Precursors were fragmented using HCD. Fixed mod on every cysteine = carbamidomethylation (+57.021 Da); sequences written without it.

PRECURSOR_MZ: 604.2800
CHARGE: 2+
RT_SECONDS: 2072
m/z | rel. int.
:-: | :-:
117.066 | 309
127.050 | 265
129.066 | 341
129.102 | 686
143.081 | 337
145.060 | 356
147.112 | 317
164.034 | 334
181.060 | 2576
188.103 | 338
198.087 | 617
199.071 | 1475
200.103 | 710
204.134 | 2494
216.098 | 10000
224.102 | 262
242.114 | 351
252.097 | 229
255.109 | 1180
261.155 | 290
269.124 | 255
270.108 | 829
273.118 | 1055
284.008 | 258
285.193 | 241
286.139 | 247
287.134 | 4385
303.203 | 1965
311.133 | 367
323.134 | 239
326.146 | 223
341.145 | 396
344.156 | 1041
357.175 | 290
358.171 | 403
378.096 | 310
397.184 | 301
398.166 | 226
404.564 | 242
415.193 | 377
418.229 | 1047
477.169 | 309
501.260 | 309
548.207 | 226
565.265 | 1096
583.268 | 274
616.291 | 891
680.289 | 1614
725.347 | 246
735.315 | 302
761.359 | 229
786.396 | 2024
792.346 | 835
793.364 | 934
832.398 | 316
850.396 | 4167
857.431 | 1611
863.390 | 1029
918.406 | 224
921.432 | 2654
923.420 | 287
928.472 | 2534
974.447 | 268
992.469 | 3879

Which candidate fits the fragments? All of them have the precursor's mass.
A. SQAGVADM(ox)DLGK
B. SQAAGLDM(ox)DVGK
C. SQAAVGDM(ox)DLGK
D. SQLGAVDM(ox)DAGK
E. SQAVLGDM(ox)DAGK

B
Matched ions (b and y): 7 for A, 13 for B, 8 for C, 4 for D and 6 for E.

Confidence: strong, 90%
Annotated peaks:
147.11	y1
204.13	y2
303.20	y3
418.23	y4
565.27	y5
680.29	y6
850.40	y8
921.43	y9
992.47	y10
216.10	b2
287.13	b3
358.17	b4
415.19	b5
129.10	y1-H2O
285.19	y3-H2O
616.29	y6-CH4SO
786.40	y8-CH4SO
857.43	y9-CH4SO
928.47	y10-CH4SO
198.09	b2-H2O
199.07	b2-NH3
269.12	b3-H2O
270.11	b3-NH3
341.15	b4-NH3
398.17	b5-NH3
188.10	a2
129.07	int AG
143.08	int AA
200.10	int QA
286.14	int GLD
357.18	int AGLD
378.10	int DM(ox)D